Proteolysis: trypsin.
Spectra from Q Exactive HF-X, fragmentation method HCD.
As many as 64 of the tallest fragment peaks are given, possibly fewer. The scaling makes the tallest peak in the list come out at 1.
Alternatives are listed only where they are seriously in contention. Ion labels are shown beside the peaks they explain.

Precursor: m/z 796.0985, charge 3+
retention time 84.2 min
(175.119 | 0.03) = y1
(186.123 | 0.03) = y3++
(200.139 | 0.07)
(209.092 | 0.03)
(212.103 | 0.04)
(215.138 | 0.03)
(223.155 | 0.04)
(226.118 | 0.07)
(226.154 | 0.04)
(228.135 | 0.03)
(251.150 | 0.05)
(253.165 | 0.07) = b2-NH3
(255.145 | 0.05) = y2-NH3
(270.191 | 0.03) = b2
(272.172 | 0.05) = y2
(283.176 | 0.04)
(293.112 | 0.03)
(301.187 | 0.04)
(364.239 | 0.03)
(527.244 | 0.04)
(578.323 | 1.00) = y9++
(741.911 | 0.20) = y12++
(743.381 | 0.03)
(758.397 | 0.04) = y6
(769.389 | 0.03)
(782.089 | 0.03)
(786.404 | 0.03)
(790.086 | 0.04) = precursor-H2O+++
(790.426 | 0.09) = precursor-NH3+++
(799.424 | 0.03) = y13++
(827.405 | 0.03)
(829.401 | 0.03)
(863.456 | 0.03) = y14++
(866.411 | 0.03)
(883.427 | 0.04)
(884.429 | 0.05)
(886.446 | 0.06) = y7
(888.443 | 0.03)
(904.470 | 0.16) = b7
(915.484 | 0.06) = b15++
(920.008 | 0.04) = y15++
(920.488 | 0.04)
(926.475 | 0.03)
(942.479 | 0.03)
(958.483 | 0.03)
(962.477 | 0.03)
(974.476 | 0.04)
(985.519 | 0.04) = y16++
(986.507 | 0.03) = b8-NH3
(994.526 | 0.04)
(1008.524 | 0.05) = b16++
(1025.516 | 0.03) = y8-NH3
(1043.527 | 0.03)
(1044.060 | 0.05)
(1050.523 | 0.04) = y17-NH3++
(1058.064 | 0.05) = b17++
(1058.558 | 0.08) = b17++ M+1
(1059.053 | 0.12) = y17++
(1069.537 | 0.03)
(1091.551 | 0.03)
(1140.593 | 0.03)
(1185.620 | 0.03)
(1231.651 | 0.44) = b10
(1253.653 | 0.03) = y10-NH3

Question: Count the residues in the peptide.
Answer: Number of residues: 19.

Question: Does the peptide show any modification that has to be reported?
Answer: No, nothing to report.

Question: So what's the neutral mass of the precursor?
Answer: Neutral mass = 3 × (m/z − 1.00728) = 2385.274 Da.

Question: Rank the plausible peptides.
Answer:
* IRFMLQDVLDLRQSNWVPR (0.99)

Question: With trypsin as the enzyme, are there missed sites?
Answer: 2 (after R2 and R12).